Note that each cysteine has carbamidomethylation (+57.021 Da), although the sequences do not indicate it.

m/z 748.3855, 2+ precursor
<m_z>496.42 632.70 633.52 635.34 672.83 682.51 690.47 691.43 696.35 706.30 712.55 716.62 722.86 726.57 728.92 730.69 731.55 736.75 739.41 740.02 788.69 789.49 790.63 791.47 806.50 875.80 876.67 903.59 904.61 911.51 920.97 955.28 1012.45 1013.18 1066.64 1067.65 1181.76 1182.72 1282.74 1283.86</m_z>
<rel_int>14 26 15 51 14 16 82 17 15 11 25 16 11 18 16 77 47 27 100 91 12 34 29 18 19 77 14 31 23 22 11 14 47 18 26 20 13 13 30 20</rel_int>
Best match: VNTDYNVSTLIEK [0.99]
Formula: C65H106N16O24
Intensity explained: 33%
Backbone bonds with an ion: 6 of 12
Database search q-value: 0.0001
Source protein: Type VII secretion system accessory factor EsaA (esaA, P0C049)
Order not fixed by the main ion series: V1-N2, S8-K13
Peak labels: 690.47 -> y6, 691.43 -> y6 isotope, 739.41 -> prec-H2O²⁺, 789.49 -> y7, 806.50 -> b7, 903.59 -> y8, 1066.64 -> y9, 1067.65 -> y9 isotope, 1181.76 -> y10, 1282.74 -> y11, 1283.86 -> y11 isotope

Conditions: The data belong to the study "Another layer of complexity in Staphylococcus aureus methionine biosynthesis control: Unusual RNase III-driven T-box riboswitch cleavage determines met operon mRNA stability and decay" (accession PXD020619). This sample is of Staphylococcus aureus subsp. aureus str. Newman origin. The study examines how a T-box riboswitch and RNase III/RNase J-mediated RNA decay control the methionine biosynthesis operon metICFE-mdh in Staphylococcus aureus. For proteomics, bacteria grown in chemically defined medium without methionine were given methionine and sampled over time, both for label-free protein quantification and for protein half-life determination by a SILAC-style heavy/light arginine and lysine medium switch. The protease used was trypsin. MS/MS fragmentation: CID. MS2 resolution: low (0.5 m/z tolerance).